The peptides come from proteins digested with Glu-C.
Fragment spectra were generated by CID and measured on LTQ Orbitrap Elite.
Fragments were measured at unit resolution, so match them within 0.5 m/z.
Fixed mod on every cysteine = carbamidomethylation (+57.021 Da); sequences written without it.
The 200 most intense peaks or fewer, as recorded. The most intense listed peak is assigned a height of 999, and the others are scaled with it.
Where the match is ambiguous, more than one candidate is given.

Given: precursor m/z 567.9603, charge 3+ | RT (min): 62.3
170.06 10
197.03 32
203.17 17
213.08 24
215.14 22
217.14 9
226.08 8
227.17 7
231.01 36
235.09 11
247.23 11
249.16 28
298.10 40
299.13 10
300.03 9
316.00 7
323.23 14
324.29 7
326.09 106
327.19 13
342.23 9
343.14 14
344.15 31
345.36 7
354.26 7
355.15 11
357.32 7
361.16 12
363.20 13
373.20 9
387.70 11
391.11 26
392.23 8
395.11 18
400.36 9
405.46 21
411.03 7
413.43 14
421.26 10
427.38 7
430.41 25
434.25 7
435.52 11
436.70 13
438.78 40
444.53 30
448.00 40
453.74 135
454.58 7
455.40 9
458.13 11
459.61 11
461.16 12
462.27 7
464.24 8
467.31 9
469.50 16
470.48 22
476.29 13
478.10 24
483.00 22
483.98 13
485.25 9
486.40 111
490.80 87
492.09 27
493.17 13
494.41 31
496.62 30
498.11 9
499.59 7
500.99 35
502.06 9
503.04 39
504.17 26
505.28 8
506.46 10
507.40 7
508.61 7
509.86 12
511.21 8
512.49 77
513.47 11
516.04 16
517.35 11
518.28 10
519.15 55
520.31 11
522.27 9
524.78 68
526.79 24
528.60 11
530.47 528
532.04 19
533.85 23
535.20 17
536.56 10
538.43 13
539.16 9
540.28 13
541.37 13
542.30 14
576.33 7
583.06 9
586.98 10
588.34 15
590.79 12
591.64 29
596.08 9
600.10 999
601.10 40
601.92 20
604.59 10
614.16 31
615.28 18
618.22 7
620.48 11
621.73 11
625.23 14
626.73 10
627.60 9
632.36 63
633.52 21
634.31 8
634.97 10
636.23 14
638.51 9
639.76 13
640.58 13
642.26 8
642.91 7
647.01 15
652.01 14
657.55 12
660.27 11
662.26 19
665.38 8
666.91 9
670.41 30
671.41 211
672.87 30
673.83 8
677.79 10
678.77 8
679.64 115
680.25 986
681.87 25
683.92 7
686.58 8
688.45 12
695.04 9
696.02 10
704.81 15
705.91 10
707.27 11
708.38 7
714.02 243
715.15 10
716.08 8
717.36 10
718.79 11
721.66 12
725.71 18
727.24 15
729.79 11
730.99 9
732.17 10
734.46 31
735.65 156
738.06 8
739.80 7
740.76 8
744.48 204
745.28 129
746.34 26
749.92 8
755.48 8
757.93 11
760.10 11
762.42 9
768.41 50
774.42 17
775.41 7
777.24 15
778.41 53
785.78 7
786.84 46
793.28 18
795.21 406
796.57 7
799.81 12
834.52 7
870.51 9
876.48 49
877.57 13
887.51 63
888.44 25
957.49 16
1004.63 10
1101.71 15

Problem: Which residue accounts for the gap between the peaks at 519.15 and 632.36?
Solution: Subtraction gives 113.21, which matches the residue mass of leucine or isoleucine (L/I) (113.08).

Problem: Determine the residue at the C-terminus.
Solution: The residue is glutamate (E).

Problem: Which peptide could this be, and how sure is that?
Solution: (ac)-ATECPPKMILRKSE
Probability correct: 0.99

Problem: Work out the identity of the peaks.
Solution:
197.03 b2-H2O
215.14 b2
326.09 b3-H2O
344.15 b3
438.78 y7++
453.74 y11+++
490.80 y12-H2O+++
519.15 y4
520.31 y4 isotope
530.47 y13+++
600.10 y10++
632.36 y5
633.52 y5 isotope
679.64 y11++
734.46 b12++
735.65 y12-H2O++ or y12-NH3++
744.48 y12++
795.21 y13++
876.48 y7
877.57 y7 isotope

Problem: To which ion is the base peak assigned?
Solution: The ion y10++ accounts for m/z 600.10: the last 10 residues (PPKMILRKSE), charge 2+.

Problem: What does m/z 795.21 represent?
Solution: At m/z 795.21 the ion is y13++, which denotes the last 13 residues (TECPPKMILRKSE), charge 2+.